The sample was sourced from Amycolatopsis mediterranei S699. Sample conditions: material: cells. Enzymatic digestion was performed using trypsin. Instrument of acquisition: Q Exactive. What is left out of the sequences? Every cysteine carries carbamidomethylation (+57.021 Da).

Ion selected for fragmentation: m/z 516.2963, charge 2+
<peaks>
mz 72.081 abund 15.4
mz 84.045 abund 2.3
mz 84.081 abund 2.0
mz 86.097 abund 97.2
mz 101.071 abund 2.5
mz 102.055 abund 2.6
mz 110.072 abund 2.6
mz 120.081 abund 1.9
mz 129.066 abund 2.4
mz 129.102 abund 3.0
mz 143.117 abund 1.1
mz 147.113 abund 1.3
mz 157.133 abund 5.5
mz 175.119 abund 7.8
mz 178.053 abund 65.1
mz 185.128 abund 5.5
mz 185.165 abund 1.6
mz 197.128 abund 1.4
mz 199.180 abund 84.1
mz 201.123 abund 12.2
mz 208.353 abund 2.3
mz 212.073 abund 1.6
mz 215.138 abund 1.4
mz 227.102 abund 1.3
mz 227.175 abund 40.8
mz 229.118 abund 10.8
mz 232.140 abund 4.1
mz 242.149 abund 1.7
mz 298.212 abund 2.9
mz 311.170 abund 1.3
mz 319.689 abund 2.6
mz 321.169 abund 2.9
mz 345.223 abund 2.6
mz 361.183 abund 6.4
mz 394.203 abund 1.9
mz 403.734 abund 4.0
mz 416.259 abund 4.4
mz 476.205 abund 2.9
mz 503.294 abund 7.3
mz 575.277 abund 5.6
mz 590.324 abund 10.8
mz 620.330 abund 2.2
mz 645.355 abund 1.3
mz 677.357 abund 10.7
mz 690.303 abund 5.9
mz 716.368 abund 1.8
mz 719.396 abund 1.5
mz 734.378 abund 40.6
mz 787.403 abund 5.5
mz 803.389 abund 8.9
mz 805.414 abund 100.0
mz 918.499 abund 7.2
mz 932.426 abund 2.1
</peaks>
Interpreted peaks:
- y1 +R, 175.119
- y2 +G, 232.140
- y3 +L, 345.223
- y4 +A, 416.259
- y5 +S, 503.294
- y6 +S, 590.324
- y7 +S, 677.357
- y8 +G, 734.378
- y9 +A, 805.414
- y10 +L, 918.499
- b2 +LL, 227.175
- b3 +A, 298.212
- y8-H2O, 716.368
- y9-H2O, 787.403
- y9-H2O++, 394.203
- a2, 199.180
- AG-CO internal, 101.071
- AG internal, 129.066
- LA-CO internal, 157.133
- LA internal, 185.128
- LAG internal, 242.149
- Imm-L/I, 86.097
Match: LLAGSSSALGR
Assignment confidence: 99%
Modifications: none
Theoretical neutral mass: 1030.5771 Da
Explained intensity: 72%
Bond coverage: 10 of 10
Taxon: Amycolatopsis mediterranei
Precursor neutral mass: 1030.578 Da
Probably co-isolated: VELDVDGER, charge 2, m/z 516.25; its peaks: b2 229.118, y3 361.183, y4 476.205, y5 575.277, y6 690.303, y7 803.389, y8 932.426